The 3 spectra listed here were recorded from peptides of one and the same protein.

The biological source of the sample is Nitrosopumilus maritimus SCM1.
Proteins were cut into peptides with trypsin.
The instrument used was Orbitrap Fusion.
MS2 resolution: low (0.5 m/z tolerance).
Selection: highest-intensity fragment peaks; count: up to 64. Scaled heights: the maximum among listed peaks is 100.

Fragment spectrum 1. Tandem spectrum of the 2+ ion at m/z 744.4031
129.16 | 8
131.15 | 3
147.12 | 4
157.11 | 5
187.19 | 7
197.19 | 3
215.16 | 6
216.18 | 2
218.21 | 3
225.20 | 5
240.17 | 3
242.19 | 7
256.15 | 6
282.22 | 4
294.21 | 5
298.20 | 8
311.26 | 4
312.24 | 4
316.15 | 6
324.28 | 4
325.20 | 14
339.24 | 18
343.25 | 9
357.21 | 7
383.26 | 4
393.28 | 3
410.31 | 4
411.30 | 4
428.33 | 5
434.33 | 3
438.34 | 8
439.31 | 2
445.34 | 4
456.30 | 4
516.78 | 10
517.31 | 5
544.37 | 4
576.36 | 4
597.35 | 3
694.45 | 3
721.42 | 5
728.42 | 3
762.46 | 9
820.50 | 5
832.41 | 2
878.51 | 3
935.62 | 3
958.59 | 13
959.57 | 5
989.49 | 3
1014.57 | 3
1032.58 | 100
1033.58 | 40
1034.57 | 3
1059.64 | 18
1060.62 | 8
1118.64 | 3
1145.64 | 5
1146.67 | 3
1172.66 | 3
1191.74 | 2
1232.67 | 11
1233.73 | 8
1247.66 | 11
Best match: GVVSLPDVSSIESAK
How sure: almost certain
Matched peaks: y_1 = 147.12 | b_2 = 157.11 | y_2 = 218.21 | b_3 = 256.15 | b_4-18 = 325.20 | b_4 = 343.25 | a_5 = 428.33 | y_4 = 434.33 | b_5-18 = 438.34 | b_5 = 456.30 | y_10^2 = 516.78 | y_7 = 721.42 | y_8 = 820.50 | y_9 = 935.62 | y_10-18 = 1014.57 | y_10 = 1032.58 | y_10+i = 1033.58 | y_11 = 1145.64 | y_11+i = 1146.67 | y_12 = 1232.67 | y_12+i = 1233.73

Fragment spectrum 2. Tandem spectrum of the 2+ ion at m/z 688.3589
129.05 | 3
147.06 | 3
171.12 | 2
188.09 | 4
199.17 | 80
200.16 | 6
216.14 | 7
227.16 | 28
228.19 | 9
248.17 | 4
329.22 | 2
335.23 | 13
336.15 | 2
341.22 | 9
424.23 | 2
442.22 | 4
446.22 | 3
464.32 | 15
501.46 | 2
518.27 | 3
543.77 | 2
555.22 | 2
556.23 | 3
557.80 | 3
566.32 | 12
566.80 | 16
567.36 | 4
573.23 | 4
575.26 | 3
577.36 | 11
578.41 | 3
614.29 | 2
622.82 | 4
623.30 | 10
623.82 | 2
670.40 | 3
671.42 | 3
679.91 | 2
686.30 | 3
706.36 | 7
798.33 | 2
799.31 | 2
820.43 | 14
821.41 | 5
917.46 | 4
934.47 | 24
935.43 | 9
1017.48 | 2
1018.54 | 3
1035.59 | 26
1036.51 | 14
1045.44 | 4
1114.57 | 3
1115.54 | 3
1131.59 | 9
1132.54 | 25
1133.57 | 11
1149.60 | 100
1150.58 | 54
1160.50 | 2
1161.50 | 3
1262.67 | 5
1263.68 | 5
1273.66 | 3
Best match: IINTNNELESTK
How sure: almost certain
Matched peaks: y_1-18 = 129.05 | y_1 = 147.06 | a_2 = 199.17 | b_2 = 227.16 | y_2 = 248.17 | y_3 = 335.23 | b_3 = 341.22 | b_4-18 = 424.23 | b_4 = 442.22 | y_4-18 = 446.22 | y_4 = 464.32 | y_9^2 = 518.27 | b_5 = 556.23 | y_10-18^2 = 566.32 | y_10^2 = 575.26 | y_5 = 577.36 | y_5+i = 578.41 | y_11-18^2 or y_11-17^2 = 623.30 | b_6 = 670.40 | y_6 = 706.36 | y_7 = 820.43 | y_7+i = 821.41 | y_8-17 = 917.46 | y_8 = 934.47 | y_8+i = 935.43 | y_9-18 = 1017.48 | y_9-17 = 1018.54 | y_9 = 1035.59 | y_9+i = 1036.51 | y_10-18 = 1131.59 | y_10-17 = 1132.54 | y_10-17+i = 1133.57 | y_10 = 1149.60 | y_10+i = 1150.58 | y_11 = 1262.67

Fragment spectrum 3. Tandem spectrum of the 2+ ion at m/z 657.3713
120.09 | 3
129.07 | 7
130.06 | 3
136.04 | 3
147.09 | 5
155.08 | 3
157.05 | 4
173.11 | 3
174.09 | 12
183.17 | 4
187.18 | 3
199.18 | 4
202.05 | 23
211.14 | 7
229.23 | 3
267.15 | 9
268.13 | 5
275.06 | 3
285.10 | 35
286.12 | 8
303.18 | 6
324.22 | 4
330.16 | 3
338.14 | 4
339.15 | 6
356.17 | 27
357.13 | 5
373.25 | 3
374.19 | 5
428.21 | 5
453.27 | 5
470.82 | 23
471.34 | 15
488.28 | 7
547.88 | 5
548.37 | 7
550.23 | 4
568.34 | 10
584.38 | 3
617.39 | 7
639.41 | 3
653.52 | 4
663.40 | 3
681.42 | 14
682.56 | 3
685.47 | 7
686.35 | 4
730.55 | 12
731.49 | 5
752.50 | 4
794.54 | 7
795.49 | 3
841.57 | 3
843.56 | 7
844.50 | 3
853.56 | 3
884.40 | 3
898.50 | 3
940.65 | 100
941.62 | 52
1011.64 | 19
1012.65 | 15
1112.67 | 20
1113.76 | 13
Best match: NSTAPLIEDLIK
How sure: almost certain
Matched peaks: y_1-18 = 129.07 | y_1 = 147.09 | a_2 = 174.09 | b_2 = 202.05 | a_3 = 275.06 | b_3-18 = 285.10 | b_3 = 303.18 | b_4-18 = 356.17 | y_3 = 373.25 | b_4 = 374.19 | b_5-18 = 453.27 | y_8^2 = 470.82 | b_5 = 471.34 | y_4 = 488.28 | b_6 = 584.38 | y_5 = 617.39 | y_6 = 730.55 | y_6+i = 731.49 | y_7 = 843.56 | y_7+i = 844.50 | y_8 = 940.65 | y_8+i = 941.62 | y_9 = 1011.64 | y_10 = 1112.67 | y_10+i = 1113.76

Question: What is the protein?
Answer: Exonuclease SbcC (Nmar_0714, A9A4C1).

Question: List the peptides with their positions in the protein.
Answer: NSTAPLIEDLIK (53-64), GVVSLPDVSSIESAK (101-115), IINTNNELESTK (202-213).

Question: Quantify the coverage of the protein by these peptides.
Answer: 39 of 426 residues, which is 9%.